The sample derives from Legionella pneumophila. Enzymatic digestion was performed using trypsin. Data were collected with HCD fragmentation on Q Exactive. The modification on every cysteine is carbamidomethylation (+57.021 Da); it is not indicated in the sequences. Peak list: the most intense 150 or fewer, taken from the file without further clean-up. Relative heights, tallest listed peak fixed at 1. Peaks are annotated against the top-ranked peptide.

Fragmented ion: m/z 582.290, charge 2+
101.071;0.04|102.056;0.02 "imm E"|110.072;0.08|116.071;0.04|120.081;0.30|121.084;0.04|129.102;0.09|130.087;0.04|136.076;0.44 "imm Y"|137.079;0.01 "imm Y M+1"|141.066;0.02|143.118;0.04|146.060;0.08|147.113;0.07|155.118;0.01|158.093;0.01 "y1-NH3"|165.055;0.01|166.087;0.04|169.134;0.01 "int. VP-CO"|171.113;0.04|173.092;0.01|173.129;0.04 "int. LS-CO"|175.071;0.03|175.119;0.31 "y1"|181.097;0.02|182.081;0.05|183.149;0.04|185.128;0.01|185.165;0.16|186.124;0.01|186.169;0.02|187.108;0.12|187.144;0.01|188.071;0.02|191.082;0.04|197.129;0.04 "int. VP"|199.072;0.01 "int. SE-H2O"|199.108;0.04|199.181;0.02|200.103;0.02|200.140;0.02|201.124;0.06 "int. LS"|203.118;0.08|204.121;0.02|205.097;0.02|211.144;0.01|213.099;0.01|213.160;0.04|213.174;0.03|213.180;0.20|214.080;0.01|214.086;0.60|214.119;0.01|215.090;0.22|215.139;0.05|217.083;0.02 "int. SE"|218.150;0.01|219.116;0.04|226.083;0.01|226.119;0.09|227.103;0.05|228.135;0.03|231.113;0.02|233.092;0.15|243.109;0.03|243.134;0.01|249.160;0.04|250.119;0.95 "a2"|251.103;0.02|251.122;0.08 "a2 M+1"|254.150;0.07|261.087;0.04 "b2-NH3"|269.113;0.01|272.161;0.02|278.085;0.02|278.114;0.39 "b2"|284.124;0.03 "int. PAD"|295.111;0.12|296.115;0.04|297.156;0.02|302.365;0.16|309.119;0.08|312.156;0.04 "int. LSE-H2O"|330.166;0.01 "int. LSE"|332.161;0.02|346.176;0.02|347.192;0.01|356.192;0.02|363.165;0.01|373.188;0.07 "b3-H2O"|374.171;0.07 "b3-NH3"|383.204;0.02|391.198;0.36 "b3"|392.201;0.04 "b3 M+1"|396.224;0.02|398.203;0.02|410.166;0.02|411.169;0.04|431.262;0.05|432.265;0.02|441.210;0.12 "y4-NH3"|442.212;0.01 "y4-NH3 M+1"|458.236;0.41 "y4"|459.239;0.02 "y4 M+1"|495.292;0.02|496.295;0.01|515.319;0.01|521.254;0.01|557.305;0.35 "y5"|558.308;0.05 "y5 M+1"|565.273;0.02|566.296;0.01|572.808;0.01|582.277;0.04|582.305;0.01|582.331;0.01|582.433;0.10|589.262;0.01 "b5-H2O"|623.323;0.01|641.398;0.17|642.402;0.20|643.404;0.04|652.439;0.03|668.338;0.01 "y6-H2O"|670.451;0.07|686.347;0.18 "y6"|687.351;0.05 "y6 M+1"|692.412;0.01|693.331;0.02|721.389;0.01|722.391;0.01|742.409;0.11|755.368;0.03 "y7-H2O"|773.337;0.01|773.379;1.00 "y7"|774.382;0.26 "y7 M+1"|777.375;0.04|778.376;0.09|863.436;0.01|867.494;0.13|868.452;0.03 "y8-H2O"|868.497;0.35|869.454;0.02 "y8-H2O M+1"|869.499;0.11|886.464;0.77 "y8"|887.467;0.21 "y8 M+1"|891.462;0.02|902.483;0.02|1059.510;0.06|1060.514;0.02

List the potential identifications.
{"NYLSEVPADR": 0.99}

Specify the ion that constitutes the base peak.
The annotation at m/z 773.379 is y7, which stands for the last 7 residues (SEVPADR), charge 1+.

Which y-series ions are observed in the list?
y1, y4, y5, y6, y7 and y8.

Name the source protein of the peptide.
Acyl carrier protein (acpP, A0A378KCA2), residues 91 to 100 (shared; other genes: 1).

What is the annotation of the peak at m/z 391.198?
m/z 391.198 = b3; the first 3 residues (NYL), charge 1+.